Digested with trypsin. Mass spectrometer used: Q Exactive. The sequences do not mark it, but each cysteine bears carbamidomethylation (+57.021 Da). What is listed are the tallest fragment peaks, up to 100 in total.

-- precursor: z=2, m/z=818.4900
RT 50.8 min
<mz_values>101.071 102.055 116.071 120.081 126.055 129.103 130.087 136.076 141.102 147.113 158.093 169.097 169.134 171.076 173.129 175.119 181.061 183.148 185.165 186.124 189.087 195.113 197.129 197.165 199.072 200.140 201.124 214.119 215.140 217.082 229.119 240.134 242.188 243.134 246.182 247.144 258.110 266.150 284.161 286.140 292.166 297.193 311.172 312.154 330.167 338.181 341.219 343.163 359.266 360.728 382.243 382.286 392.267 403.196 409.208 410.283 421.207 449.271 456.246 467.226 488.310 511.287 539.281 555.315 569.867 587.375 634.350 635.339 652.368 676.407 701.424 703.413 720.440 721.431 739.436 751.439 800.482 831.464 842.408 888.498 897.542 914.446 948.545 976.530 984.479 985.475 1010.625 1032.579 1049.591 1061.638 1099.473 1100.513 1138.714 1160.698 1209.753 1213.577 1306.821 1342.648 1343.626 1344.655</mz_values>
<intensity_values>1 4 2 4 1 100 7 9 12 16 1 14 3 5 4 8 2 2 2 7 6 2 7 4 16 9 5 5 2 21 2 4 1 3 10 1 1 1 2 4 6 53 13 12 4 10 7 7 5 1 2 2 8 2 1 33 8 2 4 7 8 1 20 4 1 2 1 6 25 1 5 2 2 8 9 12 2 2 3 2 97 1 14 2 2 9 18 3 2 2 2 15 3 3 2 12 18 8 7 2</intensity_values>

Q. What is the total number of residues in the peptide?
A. A total of 15 residues.

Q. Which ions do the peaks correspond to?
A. y1 = 147.113 | y2 = 246.182 | y3 = 359.266 | y4 = 488.310 | y5 = 587.375 | y6 = 701.424 | y7 = 800.482 | y8 = 897.542 | y8++ = 449.271 | y9 = 1010.625 | y10 = 1138.714 | y10++ = 569.867 | y11 = 1209.753 | y12 = 1306.821 | b2 = 217.082 | b3 = 330.167 | b7 = 739.436 | b10 = 1049.591 | y1-H2O = 129.103 | y1-NH3 = 130.087 | b2-H2O = 199.072 | b3-H2O = 312.154 | b4-H2O = 409.208 | b7-H2O = 721.431 | b10-NH3 = 1032.579 | a1 = 102.055 | a2 = 189.087 | internal PAK = 297.193 | internal PVN = 311.172 | internal NVE = 343.163 | internal NVEL = 456.246 | internal PVNVE = 539.281 | internal PVNVEL = 652.368

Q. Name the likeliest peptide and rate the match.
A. ESIPAKIPVNVELVK
Match confidence: very strong

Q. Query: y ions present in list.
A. y1, y2, y3, y4, y5, y6, y7, y8, y9, y10, y11 and y12.

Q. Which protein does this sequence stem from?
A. D-ribose ABC transporter substrate-binding protein (FUT82_10675, A0AAE6M819, Treponema phagedenis), residues 281 to 295 (other genes whose proteins hold it: 1).